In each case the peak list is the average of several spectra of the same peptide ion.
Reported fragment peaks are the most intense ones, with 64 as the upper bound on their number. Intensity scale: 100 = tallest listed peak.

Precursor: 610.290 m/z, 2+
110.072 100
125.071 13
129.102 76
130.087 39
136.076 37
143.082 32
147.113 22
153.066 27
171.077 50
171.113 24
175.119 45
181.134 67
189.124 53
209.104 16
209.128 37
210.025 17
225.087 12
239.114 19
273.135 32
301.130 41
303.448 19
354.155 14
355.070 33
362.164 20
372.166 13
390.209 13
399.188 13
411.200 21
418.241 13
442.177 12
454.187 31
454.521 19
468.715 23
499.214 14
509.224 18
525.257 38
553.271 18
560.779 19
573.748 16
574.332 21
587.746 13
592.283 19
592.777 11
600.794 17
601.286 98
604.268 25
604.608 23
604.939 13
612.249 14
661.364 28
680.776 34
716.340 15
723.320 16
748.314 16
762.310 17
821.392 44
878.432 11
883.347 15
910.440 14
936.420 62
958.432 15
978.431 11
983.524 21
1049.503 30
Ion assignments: y1 +R at 175.119; y3 +KD at 418.241; y5 +GV at 574.332; y6 +S at 661.364; y7 +C(cam) at 821.392; y7 2+ at 411.200; y8 +D at 936.420; y8 2+ at 468.715; y9 +L at 1049.503; y9 2+ at 525.257; y10 2+ +A at 560.779; b2 +(ac)-GA at 171.077; b4 +LD at 399.188; b2-H2O at 153.066; a2 at 143.082; p-H2O 2+ at 601.286
Candidate: (ac)-GALDC(cam)SGVKDR, very strong
Calculated monoisotopic mass: 1218.5663 Da | Share of listed intensity explained: 33% | Backbone bonds with an ion: 8 of 10 | Order taken from the database: G7-V8, K9-D10

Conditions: Species sampled: Escherichia coli. How were the ions fragmented? By HCD.